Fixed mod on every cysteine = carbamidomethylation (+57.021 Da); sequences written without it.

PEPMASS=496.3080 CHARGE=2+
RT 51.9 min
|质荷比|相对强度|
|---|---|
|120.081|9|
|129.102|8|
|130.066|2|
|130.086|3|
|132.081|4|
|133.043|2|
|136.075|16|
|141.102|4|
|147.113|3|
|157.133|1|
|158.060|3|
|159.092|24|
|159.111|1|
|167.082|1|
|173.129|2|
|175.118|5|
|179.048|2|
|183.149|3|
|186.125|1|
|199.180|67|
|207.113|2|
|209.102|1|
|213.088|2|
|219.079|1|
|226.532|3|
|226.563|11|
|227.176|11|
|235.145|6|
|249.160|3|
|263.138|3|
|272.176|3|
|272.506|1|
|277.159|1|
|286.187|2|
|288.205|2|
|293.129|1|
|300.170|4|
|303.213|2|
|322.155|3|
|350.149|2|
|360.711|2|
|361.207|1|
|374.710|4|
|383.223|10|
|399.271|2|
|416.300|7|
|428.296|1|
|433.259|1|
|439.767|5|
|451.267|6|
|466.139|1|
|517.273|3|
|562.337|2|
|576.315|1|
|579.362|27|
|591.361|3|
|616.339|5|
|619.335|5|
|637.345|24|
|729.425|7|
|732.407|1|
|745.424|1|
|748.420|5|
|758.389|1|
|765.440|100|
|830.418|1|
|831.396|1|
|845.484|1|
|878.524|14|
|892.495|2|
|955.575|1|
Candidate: IIWYLRK (about even) / IIWYIRK (about even)
These differ only by I and L, which have the same mass.
Precursor neutral mass: 990.601 Da
Peaks accounted for, assuming the first:
  129.102 y1-18
  130.086 y1-17
  136.075 imm Y
  147.113 y1
  159.092 imm W
  199.180 a2
  227.176 b2
  272.176 IW-28 internal
  286.187 y2-17
  300.170 IW internal
  303.213 y2
  322.155 WY-28 internal
  350.149 WY internal
  374.710 y5-17^2+
  383.223 y5^2+
  399.271 y3-17
  416.300 y3
  433.259 YLR internal
  439.767 y6^2+
  562.337 y4-17
  576.315 b4
  579.362 y4
  619.335 WYLR internal
  748.420 y5-17
  765.440 y5
  878.524 y6

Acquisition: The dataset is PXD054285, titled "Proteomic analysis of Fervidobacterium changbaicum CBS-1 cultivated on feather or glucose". Sample organism: Fervidobacterium changbaicum. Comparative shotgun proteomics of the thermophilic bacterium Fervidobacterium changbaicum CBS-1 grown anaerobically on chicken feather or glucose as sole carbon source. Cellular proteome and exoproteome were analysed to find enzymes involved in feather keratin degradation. Experimental condition: strain: CBS-1; genome: CP026721. The digest was prepared with trypsin. The spectra were recorded on Orbitrap Exploris 480.